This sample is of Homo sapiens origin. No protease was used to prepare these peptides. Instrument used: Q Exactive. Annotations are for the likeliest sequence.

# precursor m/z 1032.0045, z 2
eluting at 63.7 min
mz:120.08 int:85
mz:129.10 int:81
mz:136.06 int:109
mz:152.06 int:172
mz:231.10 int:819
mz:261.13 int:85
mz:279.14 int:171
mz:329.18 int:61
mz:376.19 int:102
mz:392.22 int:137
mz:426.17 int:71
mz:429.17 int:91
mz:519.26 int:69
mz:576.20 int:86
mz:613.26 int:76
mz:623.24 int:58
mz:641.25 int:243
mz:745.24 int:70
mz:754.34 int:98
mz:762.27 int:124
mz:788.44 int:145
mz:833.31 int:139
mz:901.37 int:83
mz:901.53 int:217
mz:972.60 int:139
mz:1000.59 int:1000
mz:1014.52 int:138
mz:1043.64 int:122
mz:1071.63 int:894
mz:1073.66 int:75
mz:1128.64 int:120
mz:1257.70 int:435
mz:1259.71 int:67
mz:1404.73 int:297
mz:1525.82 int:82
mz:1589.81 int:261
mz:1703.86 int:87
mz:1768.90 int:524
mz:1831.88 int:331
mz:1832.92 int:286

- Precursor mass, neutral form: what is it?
  Mass (neutral) 2061.994 Da, computed as (m/z − 1.00728) × 2.

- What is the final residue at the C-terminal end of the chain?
  It is aspartate (D).

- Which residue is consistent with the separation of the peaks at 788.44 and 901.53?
  A gap of 113.09 fits leucine or isoleucine (L/I), residue mass 113.08.

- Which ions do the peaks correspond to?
  231.10	y2 +PD
519.26	b5
788.44	b7 +IR
901.53	b8 +L
1000.59	b9 +V
1071.63	b10 +A
1128.64	b11 +G
1257.70	b12 +E
1404.73	b13 +M[+15.9949]
1589.81	b15 +GQ
1703.86	b16 +N
1832.92	b17 +E
641.25	y6-H2O
1768.90	b17-CH4SO
972.60	a9
429.17	internal GQNE
120.08	imm. F

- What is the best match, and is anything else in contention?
  GTFNVIRLVAGEM[+15.9949]GQNEPD
Certainty: 0.99